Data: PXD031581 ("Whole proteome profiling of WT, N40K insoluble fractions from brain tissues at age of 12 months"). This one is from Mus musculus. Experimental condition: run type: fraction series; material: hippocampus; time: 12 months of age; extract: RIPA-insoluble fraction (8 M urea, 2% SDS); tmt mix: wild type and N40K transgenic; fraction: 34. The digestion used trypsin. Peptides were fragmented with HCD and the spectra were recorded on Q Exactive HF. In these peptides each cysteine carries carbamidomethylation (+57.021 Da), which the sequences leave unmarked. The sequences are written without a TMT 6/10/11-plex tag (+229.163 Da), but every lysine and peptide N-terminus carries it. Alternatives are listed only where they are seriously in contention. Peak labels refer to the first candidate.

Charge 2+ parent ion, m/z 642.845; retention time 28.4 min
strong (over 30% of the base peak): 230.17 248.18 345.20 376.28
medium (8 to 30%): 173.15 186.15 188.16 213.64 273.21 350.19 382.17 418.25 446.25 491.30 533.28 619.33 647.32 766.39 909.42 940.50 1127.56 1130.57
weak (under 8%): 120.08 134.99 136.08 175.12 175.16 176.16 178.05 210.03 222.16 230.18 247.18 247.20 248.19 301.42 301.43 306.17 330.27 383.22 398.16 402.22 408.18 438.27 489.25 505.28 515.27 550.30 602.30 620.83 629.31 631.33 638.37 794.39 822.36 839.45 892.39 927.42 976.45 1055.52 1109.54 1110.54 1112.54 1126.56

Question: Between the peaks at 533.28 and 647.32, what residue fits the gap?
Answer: Gap: 114.04 | Match: asparagine (N) | Residue mass: 114.04

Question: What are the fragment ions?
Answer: 376.28 [y1 +K], 491.30 [y2 +D], 638.37 [y3 +F], 839.45 [y5 +SN], 940.50 [y6 +T], 345.20 [b1 +D], 446.25 [b2 +T], 533.28 [b3 +S], 647.32 [b4 +N], 794.39 [b5 +F], 909.42 [b6 +D], 515.27 [b3-H2O], 629.31 [b4-H2O], 892.39 [b6-NH3], 418.25 [a2], 505.28 [a3], 619.33 [a4], 766.39 [a5], 120.08 [imm(F)], 230.17 [intact tag]

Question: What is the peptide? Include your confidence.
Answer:
  DTSNFDK [99%]